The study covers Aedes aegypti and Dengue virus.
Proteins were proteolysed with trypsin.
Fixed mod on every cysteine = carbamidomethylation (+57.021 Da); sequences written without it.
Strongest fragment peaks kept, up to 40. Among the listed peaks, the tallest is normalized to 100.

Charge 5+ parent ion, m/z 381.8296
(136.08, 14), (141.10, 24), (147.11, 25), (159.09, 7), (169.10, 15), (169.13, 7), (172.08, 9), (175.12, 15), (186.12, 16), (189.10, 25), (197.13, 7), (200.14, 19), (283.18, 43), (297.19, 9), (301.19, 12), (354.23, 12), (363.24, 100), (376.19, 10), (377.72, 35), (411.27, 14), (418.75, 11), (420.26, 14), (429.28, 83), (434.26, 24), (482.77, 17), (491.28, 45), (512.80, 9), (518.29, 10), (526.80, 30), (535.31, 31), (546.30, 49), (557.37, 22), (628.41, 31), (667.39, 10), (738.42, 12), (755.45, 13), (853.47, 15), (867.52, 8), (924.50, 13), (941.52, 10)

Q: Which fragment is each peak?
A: 147.11: y1 | 429.28: y4 | 557.37: y5 | 628.41: y6 | 363.24: y7++ | 377.72: b6++ | 867.52: b7 | 434.26: b7++ | 491.28: b8++ | 526.80: b9++ | 411.27: y4-H2O | 418.75: y8-NH3++ | 482.77: b8-NH3++ | 518.29: b9-NH3++ | 141.10: int(PA-CO) | 169.10: int(PA) | 169.13: int(PV-CO) | 186.12: int(GK) | 197.13: int(PV) | 200.14: int(AK) | 283.18: int(KPG) | 297.19: int(PAK) | 159.09: immonium W

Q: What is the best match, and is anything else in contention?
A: KWSRPVLNAQPAKPGKK
Probability: 99%
Other contenders: none close

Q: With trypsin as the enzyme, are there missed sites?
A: No cut occurred after K1 and K16, so the count is 2.